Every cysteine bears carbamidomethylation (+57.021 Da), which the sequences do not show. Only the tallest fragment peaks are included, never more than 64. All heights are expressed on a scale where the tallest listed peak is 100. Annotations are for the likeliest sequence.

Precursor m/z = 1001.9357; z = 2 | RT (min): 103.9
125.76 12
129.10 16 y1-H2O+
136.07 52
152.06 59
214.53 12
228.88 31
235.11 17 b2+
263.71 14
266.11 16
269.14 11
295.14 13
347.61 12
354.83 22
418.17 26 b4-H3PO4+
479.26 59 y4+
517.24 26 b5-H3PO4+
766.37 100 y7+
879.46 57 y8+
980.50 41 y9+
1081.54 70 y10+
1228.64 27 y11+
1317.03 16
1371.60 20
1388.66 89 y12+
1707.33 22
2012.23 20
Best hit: YAS[Phospho]NVCFTTLGTEFGQK (prob. 99%)
Elemental formula: C85H128N21O31PS
Calculated mass: 2001.8543 Da
Error: +1.2 ppm
Share of listed intensity explained: 61%
Cleavages seen: 8 of 16
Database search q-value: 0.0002
Residues whose order the peaks leave open: Y1-A2, S3-V5, G11-E13, F14-K17

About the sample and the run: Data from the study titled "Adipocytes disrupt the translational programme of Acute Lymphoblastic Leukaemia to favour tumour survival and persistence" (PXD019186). Origin (species): Homo sapiens. Experimental condition: strain: Nalm-6; material: leukaemia cells isolated from co-culture; health: acute lymphoblastic leukaemia; medium: RPMI 1640 with 10% FBS; extract: phosphopeptides (TiO2 enrichment). For digestion, trypsin was used. Spectra from Q Exactive.